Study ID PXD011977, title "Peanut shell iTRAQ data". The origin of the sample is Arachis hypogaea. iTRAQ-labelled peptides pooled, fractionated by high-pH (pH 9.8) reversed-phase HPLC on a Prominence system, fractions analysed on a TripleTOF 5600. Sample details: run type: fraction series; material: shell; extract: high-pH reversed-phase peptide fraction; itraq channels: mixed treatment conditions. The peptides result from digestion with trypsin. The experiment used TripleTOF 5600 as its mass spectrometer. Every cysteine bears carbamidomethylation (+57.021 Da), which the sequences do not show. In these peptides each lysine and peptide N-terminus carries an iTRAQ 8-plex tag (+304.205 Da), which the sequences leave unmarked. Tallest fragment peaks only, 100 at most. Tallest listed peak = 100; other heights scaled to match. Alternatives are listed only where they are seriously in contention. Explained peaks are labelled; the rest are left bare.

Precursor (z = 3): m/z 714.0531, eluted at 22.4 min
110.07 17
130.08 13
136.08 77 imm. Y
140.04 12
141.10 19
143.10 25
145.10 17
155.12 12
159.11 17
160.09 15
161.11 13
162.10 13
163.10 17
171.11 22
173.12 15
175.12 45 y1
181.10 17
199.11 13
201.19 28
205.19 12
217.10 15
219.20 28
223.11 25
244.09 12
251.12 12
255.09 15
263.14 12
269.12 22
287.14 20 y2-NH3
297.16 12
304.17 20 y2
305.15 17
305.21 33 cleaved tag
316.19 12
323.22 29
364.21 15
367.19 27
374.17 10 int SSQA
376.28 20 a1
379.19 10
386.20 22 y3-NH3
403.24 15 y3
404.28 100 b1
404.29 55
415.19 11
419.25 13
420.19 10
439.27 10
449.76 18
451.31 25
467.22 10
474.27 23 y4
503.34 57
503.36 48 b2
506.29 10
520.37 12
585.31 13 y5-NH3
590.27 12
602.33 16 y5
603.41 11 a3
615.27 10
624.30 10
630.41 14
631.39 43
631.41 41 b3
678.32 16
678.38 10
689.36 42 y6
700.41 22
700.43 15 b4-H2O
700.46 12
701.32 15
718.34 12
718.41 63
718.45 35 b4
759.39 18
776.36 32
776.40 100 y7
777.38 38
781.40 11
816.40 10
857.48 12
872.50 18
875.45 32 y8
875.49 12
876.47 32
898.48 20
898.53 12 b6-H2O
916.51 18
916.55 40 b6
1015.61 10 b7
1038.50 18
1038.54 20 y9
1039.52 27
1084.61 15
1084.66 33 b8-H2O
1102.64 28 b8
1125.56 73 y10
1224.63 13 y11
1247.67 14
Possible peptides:
1. VVQSPTVSYVSSQAVER, probability 99%
Modified residues: only the fixed ones; Formula: C86[13C]7H154N25[15N]O31; Calculated mass: 2139.1479 Da; Cleavages seen: 15 of 16; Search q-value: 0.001; Neutral mass: 2139.137 Da; Order not fixed by the main ion series: P5-T6